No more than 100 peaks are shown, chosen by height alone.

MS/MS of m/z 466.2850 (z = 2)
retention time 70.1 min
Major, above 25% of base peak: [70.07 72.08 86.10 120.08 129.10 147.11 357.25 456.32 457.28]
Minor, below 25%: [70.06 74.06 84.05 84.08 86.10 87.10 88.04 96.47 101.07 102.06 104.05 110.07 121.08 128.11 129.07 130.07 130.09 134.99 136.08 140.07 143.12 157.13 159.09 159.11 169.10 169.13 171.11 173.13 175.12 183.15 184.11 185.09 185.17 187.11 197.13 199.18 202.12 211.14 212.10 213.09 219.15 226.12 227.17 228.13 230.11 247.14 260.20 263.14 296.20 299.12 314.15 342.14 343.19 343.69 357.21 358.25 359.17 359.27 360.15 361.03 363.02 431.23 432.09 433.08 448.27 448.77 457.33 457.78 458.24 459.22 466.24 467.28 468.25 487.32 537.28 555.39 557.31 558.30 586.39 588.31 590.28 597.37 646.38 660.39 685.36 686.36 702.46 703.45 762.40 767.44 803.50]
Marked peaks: 147.11 -> y1 +K, 260.20 -> y2 +L, 357.25 -> y3 +P, 456.32 -> y4 +V, 555.39 -> y5 +V, 702.46 -> y6 +F, 803.50 -> y7 +T, 230.11 -> b2 +QT, 129.10 -> y1-H2O, 130.09 -> y1-NH3, 212.10 -> b2-H2O, 213.09 -> b2-NH3, 359.17 -> b3-H2O, 360.15 -> b3-NH3, 458.24 -> b4-H2O, 459.22 -> b4-NH3, 557.31 -> b5-H2O, 767.44 -> b7-H2O, 101.07 -> a1, 202.12 -> a2, 457.28 -> parent-H2O 2+, 169.13 -> VP-CO internal, 183.15 -> PL-CO internal, 197.13 -> VP internal, 211.14 -> PL internal, 219.15 -> FV-CO internal, 247.14 -> FV internal, 296.20 -> VVP internal, 70.07 -> immonium P, 72.08 -> immonium V, 74.06 -> immonium T, 84.05 -> immonium Q-NH3, 84.08 -> immonium K-NH3, 86.10 -> immonium L/I, 120.08 -> immonium F, 87.10 -> immonium L/I iso1, 121.08 -> immonium F iso1, 358.25 -> y3 iso1, 457.78 -> parent-H2O 2+ iso1, 703.45 -> y6 iso1
Match: QTFVVPLK
Match confidence: 0.99
Other contenders: n/a
Calculated monoisotopic mass: 930.5539 Da
Bonds covered: 7 of 7
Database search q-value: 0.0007

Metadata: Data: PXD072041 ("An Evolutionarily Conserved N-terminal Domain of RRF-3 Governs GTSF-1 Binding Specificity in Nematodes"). Organisms in this study: Caenorhabditis briggsae and Pristionchus pacificus. The sample: material: whole animals (gravid adults); genotype: wild type; treatment: IgG control (rabbit IgG); time: adult; extract: immunoprecipitation. The peptides come from proteins digested with trypsin. Spectra from Q Exactive Plus, fragmentation method HCD.